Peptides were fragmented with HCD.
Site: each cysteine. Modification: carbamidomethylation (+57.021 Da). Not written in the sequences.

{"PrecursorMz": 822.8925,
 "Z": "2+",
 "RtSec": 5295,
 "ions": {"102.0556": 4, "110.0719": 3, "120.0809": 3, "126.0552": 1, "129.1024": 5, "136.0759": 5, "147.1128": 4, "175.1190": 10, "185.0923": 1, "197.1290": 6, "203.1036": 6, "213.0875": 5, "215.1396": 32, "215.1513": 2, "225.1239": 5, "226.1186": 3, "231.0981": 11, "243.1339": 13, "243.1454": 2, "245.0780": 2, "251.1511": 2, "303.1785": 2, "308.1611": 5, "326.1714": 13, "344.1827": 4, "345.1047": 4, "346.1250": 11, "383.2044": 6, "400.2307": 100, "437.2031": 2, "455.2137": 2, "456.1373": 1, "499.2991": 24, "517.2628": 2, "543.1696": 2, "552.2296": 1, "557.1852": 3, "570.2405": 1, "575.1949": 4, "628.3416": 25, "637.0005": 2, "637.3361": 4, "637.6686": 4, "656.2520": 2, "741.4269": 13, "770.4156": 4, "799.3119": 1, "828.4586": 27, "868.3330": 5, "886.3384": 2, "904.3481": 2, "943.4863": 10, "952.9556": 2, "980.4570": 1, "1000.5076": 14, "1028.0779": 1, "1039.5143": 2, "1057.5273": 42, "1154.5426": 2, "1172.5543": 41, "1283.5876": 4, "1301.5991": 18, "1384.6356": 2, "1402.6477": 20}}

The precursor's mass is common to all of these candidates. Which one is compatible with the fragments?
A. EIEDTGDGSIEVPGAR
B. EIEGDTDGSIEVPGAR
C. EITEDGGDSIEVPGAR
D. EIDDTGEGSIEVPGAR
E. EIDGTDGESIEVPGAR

Answer: C (EITEDGGDSIEVPGAR). How many b and y ions does each candidate match? 12 for A, 11 for B, 16 for C, 10 for D and 10 for E.

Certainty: 0.99
What each peak is:
- a1, 102.0556
- y1, 175.1190
- internal-VP, 197.1290
- internal-TE-CO, 203.1036
- internal-TE-H2O, 213.0875
- a2, 215.1396
- b2-H2O, 225.1239
- internal-PGA, 226.1186
- internal-TE, 231.0981
- b2, 243.1339
- internal-ED, 245.0780
- y3, 303.1785
- b3-H2O, 326.1714
- b3, 344.1827
- internal-DGGD, 345.1047
- internal-TED, 346.1250
- y4-NH3, 383.2044
- y4, 400.2307
- b4-H2O, 455.2137
- y5, 499.2991
- b5-H2O, 570.2405
- y6, 628.3416
- y7, 741.4269
- b8-H2O, 799.3119
- y8, 828.4586
- b9-H2O, 886.3384
- b9, 904.3481
- y9, 943.4863
- y10, 1000.5076
- y11-H2O, 1039.5143
- y11, 1057.5273
- y12-H2O, 1154.5426
- y12, 1172.5543
- y13-H2O, 1283.5876
- y13, 1301.5991
- y14-H2O, 1384.6356
- y14, 1402.6477